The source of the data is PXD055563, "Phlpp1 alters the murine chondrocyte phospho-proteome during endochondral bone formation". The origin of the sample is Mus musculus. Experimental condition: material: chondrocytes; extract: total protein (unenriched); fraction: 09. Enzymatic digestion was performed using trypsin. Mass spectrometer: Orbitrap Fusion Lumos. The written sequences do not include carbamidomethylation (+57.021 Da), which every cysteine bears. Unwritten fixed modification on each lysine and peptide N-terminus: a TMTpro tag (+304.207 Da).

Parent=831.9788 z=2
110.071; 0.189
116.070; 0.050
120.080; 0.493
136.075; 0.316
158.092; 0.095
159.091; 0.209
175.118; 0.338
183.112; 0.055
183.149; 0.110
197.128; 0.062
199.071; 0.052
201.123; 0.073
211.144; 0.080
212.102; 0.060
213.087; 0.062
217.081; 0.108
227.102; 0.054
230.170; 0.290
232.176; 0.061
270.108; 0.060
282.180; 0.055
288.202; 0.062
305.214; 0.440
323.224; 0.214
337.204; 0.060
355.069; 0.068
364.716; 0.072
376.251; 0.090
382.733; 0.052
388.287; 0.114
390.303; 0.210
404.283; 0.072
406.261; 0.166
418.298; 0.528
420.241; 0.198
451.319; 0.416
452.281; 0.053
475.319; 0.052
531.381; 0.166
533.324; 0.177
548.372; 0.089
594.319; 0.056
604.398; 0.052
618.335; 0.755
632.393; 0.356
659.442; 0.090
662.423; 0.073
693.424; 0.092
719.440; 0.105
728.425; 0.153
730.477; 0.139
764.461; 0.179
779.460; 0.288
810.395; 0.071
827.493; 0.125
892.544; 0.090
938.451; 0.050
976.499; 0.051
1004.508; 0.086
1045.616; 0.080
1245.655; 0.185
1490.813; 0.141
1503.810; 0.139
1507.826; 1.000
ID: LLQAVTDLGWSR
Assignment confidence: 99%
Modified residues: only the fixed ones | Formula: C69[13C]7H124N18[15N]2O21 | Theoretical neutral mass: 1661.9425 Da | Cleavages seen: 6 of 11 | Source protein: Probable ATP-dependent RNA helicase DDX56 (Ddx56, Q9D0R4) | Position in protein: 18-29 | Taxon: Mus musculus | Precursor neutral mass: 1661.943 Da
Labelled peaks:
110.071; 0.189 <?>
116.070; 0.050 <?>
120.080; 0.493 <?>
136.075; 0.316 <?>
158.092; 0.095 <y1-NH3>
159.091; 0.209 <Imm-W>
175.118; 0.338 <y1>
183.112; 0.055 <?>
183.149; 0.110 <?>
197.128; 0.062 <?>
199.071; 0.052 <?>
201.123; 0.073 <?>
211.144; 0.080 <?>
212.102; 0.060 <?>
213.087; 0.062 <?>
217.081; 0.108 <?>
227.102; 0.054 <?>
230.170; 0.290 <?>
232.176; 0.061 <?>
270.108; 0.060 <?>
282.180; 0.055 <?>
288.202; 0.062 <?>
305.214; 0.440 <intact tag>
323.224; 0.214 <?>
337.204; 0.060 <?>
355.069; 0.068 <?>
364.716; 0.072 <?>
376.251; 0.090 <?>
382.733; 0.052 <?>
388.287; 0.114 <?>
390.303; 0.210 <a1>
404.283; 0.072 <?>
406.261; 0.166 <?>
418.298; 0.528 <b1>
420.241; 0.198 <?>
451.319; 0.416 <?>
452.281; 0.053 <?>
475.319; 0.052 <?>
531.381; 0.166 <b2>
533.324; 0.177 <?>
548.372; 0.089 <?>
594.319; 0.056 <?>
604.398; 0.052 <?>
618.335; 0.755 <y5>
632.393; 0.356 <?>
659.442; 0.090 <b3>
662.423; 0.073 <?>
693.424; 0.092 <?>
719.440; 0.105 <?>
728.425; 0.153 <?>
730.477; 0.139 <b4>
764.461; 0.179 <?>
779.460; 0.288 <?>
810.395; 0.071 <?>
827.493; 0.125 <?>
892.544; 0.090 <?>
938.451; 0.050 <?>
976.499; 0.051 <?>
1004.508; 0.086 <y9>
1045.616; 0.080 <b7>
1245.655; 0.185 <y11>
1490.813; 0.141 <?>
1503.810; 0.139 <?>
1507.826; 1.000 <?>